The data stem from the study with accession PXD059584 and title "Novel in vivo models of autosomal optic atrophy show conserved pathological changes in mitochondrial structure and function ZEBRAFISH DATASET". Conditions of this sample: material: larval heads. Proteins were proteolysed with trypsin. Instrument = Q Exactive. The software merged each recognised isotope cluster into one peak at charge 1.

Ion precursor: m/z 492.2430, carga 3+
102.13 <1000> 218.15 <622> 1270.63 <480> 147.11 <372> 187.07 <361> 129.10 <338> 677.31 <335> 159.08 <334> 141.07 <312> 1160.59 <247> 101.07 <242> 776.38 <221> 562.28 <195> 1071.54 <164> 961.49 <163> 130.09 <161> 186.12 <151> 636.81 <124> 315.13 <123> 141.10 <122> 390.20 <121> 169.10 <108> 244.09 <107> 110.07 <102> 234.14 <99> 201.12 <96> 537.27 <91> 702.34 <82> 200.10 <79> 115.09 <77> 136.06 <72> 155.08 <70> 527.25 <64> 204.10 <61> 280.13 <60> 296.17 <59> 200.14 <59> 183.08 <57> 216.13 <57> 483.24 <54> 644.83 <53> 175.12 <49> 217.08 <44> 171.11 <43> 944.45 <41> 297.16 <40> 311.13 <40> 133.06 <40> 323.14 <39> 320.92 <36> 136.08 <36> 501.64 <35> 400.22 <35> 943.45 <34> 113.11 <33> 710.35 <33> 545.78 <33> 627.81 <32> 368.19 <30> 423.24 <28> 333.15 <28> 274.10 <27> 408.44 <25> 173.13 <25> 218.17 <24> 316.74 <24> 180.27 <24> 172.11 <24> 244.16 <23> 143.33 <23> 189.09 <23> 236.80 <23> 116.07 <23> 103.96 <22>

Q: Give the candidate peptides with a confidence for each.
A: ADQAQK[Carbamidomethyl]VDATGDAK
Reliability: 90%
Close rivals: none in contention

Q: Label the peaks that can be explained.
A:
m/z 101.07: Q immonium
m/z 129.10: y1-H2O
m/z 130.09: y1-NH3
m/z 147.11: y1
m/z 159.08: a2
m/z 172.11: internal QA-CO
m/z 187.07: b2
m/z 200.10: internal QA
m/z 200.14: y2-H2O
m/z 201.12: y2-NH3
m/z 218.15: y2
m/z 244.09: internal DQ
m/z 274.10: internal TGD
m/z 315.13: b3
m/z 390.20: y4
m/z 400.22: internal K[Carbamidomethyl]VD
m/z 562.28: y6
m/z 644.83: y12 2+
m/z 677.31: y7
m/z 702.34: y13 2+
m/z 776.38: y8
m/z 961.49: y9
m/z 1071.54: y10-H2O
m/z 1160.59: y11
m/z 1270.63: y12-H2O

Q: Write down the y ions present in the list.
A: y1, y2, y4, y6, y7, y8, y9, y11, y12 and y13.

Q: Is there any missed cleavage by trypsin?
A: It has none.